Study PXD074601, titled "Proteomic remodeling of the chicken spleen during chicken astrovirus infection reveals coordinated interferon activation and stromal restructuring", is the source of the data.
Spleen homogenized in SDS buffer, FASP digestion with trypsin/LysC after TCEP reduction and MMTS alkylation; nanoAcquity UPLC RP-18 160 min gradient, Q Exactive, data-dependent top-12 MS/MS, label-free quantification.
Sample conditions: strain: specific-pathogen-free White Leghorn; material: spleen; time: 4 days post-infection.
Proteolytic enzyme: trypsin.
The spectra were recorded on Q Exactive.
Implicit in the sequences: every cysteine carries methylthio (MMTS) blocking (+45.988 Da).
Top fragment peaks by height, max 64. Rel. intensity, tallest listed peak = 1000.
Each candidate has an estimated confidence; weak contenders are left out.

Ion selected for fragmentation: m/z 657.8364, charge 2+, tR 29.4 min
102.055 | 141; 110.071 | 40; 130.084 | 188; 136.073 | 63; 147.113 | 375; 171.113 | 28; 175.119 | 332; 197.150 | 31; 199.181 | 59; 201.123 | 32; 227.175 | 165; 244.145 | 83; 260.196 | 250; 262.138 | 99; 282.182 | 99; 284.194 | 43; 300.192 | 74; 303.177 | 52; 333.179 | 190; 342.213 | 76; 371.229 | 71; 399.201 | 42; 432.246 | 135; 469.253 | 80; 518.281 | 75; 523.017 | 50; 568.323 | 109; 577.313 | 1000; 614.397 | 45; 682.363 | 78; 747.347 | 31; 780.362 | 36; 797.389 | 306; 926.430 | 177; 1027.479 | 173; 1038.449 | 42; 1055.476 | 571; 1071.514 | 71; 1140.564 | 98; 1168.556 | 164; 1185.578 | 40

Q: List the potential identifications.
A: RSPGAVNDEELK
P(correct): 0.99

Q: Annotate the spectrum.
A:
- 102.055: imm. E
- 130.084: y1-17
- 147.113: y1
- 171.113: AV internal
- 244.145: b2
- 260.196: y2
- 371.229: y3-18
- 399.201: b8^2+
- 469.253: b5
- 518.281: y4
- 568.323: b6
- 682.363: b7
- 747.347: y6
- 780.362: b8-17
- 797.389: b8
- 926.430: b9
- 1027.479: a10
- 1038.449: b10-17
- 1055.476: b10
- 1140.564: y11-18
- 1168.556: b11

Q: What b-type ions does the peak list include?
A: b2, b5, b6, b7, b8, b9, b10 and b11.